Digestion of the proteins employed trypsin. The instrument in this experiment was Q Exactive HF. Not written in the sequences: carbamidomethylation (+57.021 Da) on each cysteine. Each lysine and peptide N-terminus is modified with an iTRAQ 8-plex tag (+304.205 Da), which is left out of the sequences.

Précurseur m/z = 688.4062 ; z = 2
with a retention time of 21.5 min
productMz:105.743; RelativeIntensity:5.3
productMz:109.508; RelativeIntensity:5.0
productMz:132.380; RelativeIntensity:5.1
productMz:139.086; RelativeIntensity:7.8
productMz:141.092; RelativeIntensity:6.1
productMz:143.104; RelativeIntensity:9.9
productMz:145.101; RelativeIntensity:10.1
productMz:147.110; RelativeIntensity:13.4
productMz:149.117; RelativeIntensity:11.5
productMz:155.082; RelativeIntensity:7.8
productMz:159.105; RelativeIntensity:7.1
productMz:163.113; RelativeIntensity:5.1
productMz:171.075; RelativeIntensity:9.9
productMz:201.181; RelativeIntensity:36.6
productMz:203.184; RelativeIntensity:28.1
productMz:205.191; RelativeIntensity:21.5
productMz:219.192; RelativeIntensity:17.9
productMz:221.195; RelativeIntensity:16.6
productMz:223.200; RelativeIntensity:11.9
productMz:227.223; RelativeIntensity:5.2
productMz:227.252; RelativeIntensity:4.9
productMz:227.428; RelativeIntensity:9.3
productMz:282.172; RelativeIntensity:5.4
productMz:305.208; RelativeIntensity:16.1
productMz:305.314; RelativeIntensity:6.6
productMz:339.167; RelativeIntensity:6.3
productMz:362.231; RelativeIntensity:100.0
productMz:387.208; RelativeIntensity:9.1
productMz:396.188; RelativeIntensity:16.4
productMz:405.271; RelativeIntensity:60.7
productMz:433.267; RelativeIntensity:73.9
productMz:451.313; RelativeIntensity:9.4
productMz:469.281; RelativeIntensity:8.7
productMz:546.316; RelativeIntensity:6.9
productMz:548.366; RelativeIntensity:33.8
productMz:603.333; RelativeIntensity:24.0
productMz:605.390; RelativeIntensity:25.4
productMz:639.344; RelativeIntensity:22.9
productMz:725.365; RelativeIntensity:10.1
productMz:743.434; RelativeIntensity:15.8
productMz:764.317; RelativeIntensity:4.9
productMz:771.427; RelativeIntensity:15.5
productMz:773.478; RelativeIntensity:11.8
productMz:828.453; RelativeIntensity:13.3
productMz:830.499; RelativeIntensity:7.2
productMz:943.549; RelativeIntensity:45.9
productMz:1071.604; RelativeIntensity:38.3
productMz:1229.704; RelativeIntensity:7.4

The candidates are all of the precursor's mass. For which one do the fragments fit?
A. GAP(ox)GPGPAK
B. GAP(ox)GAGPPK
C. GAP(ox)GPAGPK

C = GAP(ox)GPAGPK.

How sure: 90%
Labelled peaks: 155.082 int. GP; 171.075 int. P(ox)G; 305.208 tag ion; 339.167 int. AP(ox)GP; 362.231 b(1); 396.188 int. P(ox)GPAG; 405.271 a(2); 433.267 b(2); 451.313 y(1); 546.316 b(3); 548.366 y(2); 603.333 b(4); 605.390 y(3); 743.434 a(6); 771.427 b(6); 773.478 y(5); 828.453 b(7); 830.499 y(6); 943.549 y(7)